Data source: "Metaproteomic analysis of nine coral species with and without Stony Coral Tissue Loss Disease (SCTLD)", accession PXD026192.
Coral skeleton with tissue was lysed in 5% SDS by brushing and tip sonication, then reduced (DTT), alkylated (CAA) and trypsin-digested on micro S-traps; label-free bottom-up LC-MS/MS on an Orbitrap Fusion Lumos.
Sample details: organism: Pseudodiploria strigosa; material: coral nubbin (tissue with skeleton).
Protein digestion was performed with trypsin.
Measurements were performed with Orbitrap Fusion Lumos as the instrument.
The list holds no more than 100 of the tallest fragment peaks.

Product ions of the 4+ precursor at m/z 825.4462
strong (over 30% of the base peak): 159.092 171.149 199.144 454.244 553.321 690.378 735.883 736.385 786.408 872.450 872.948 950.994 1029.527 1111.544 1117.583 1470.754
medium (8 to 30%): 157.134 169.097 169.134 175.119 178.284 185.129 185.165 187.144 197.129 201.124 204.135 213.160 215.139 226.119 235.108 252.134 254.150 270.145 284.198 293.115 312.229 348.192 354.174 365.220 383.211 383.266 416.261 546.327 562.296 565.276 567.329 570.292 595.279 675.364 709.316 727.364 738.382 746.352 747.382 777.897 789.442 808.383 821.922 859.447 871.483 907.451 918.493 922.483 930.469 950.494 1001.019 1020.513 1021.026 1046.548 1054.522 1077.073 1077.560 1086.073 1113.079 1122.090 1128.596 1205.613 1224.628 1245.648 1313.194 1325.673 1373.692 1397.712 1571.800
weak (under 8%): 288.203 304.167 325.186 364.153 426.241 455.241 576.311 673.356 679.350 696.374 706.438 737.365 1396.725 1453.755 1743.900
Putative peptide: VVIAYEPVWAIGTGVTATPQQAQEVHHQLR
Confidence in the match: fairly high
Mods: none
Formula: C149H232N42O43
Monoisotopic mass: 3297.7258 Da
Precursor mass error: +9.0 ppm
Intensity explained: 72%
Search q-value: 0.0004
Peak identities: internal IA-CO at 157.134, imm. W at 159.092, internal PV-CO at 169.134, a2 at 171.149, y1 at 175.119, internal IA at 185.129, internal VI-CO at 185.165, internal PV at 197.129, b2 at 199.144, internal VT at 201.124, internal VI at 213.160, internal PQ at 226.119, internal AY at 235.108, internal ATP-H2O at 252.134, internal ATP at 270.145, internal VIA at 284.198, y2 at 288.203, internal YE at 293.115, b3 at 312.229, internal IAY at 348.192, internal PQQ at 354.174, b4 at 383.266, y3 at 416.261, internal PVWA at 454.244, b5 at 546.327, y4 at 553.321, internal PVWAI at 567.329, y5-NH3 at 673.356, b6 at 675.364, y5 at 690.378, y12-NH3 2+ at 727.364, y12 2+ at 735.883, y12 2+ iso1 at 736.385, y13-NH3 2+ at 777.897, y13 2+ at 786.408, y6 at 789.442, y14 2+ at 821.922, b8 at 871.483, y15 2+ at 872.450, y15 2+ iso1 at 872.948, y7 at 918.493, y17 2+ at 950.494, y17 2+ iso1 at 950.994, y18 2+ at 1001.019, y19-H2O 2+ at 1020.513, y19-NH3 2+ at 1021.026, y19 2+ at 1029.527, y8 at 1046.548, y20-H2O 2+ at 1077.073, y20-NH3 2+ at 1077.560, y20 2+ at 1086.073, y21-NH3 2+ at 1113.079, y9 at 1117.583, b10 at 1128.596, y22-H2O 2+ at 1205.613, y10 at 1245.648, y11 at 1373.692, y12 at 1470.754, y13 at 1571.800, y15 at 1743.900